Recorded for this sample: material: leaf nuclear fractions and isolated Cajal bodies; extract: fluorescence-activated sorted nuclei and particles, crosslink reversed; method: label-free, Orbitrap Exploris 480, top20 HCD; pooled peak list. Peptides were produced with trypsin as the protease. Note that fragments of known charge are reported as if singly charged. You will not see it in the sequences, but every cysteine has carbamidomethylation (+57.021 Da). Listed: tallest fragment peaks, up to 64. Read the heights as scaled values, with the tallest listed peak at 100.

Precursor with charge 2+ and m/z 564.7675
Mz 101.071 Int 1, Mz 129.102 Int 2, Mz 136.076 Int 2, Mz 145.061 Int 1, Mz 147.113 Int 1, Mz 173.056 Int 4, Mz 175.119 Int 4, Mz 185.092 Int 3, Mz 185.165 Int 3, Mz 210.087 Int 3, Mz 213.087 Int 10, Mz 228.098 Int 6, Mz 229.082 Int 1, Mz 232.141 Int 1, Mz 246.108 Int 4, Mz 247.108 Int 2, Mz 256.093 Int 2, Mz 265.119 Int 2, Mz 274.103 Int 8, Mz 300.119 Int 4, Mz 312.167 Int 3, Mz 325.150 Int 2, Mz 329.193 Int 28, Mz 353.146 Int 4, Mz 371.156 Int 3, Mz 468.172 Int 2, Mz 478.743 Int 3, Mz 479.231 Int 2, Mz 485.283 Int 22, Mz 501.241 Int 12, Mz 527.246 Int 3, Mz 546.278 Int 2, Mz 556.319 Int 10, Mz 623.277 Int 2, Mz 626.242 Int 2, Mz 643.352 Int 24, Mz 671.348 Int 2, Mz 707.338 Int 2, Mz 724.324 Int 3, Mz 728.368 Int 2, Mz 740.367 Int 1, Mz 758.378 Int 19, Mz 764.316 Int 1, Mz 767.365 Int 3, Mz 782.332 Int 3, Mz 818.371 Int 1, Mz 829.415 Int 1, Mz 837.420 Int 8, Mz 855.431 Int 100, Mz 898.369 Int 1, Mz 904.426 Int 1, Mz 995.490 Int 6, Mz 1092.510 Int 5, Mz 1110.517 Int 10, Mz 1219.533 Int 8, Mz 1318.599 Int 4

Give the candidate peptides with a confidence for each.
N(deam)GTPDSAGVPGR (confidence 99%)

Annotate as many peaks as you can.
145.061,a2
173.056,b2
175.119,y1
185.092,PD-CO internal
213.087,PD internal
232.141,y2
246.108,a3
256.093,b3-H2O
274.103,b3
300.119,PDS internal
312.167,y3-NH3
329.193,y3
353.146,b4-H2O
371.156,b4
468.172,b5-H2O
478.743,y10++
485.283,y5
527.246,PDSAGV internal
556.319,y6
626.242,b7-H2O
643.352,y7
740.367,y8-H2O
758.378,y8
782.332,b9-H2O
837.420,y9-H2O
855.431,y9
995.490,y11-H2O

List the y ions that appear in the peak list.
y1, y2, y3, y5, y6, y7, y8, y9 and y10.

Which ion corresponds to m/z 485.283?
At m/z 485.283 the ion is y5, which denotes the last 5 residues (GVPGR), charge 1+.

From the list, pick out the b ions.
b2, b3 and b4.